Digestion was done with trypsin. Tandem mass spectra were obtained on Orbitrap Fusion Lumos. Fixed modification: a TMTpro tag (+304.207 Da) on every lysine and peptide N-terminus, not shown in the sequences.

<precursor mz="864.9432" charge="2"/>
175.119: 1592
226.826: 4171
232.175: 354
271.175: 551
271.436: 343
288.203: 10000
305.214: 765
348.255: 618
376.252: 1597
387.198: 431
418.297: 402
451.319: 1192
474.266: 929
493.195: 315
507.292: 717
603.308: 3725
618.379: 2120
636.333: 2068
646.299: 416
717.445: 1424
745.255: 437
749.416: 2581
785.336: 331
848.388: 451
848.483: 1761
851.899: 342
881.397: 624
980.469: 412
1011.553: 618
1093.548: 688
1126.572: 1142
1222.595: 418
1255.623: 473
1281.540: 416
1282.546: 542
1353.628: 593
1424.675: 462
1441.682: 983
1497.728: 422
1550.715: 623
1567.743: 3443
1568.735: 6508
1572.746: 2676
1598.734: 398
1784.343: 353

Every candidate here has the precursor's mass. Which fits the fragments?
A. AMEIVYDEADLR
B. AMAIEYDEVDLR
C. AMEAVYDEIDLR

Answer: A (AMEIVYDEADLR).

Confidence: firm, 99%
Fragment matches: 175.119 y1 | 271.175 y2-NH3 | 288.203 y2 | 305.214 whole tag | 348.255 a1 | 376.252 b1 | 474.266 y4 | 507.292 b2 | 603.308 y5 | 636.333 b3 | 749.416 b4 | 848.483 b5 | 881.397 y7 | 980.469 y8 | 1011.553 b6 | 1093.548 y9 | 1126.572 b7 | 1222.595 y10 | 1255.623 b8 | 1353.628 y11 | 1441.682 b10